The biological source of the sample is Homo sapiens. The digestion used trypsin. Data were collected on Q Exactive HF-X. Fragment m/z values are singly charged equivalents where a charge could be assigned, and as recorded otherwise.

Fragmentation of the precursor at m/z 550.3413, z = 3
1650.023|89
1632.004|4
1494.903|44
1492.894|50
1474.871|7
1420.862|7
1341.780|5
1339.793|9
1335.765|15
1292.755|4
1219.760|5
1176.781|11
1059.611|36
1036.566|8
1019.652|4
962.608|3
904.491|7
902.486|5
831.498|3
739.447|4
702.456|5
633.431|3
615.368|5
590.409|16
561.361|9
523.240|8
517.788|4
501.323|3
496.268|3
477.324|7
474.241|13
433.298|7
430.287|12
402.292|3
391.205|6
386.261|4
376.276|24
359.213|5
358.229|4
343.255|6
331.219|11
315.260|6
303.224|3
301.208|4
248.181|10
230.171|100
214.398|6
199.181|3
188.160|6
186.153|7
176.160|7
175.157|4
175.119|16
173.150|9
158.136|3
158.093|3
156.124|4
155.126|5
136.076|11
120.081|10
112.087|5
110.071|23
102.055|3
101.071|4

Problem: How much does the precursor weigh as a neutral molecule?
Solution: Using (m/z − 1.00728) × 3, the mass is 1648.002 Da.

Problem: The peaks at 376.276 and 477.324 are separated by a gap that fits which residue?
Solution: The spacing comes out at 101.048. That corresponds to threonine (T), residue mass 101.048.

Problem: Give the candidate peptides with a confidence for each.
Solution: [+229.1629]-EDK[+229.1629]LDLTK[+229.1629]
Match confidence: confident, 99%
Alternatives: none

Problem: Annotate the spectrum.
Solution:
- immonium E, 102.06
- cleaved tag, 230.17
- a1, 331.22
- b1, 359.21
- y1, 376.28
- b2, 474.24
- y2, 477.32
- y3, 590.41
- b3, 831.50
- b5, 1059.61

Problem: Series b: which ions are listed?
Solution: b1, b2, b3 and b5.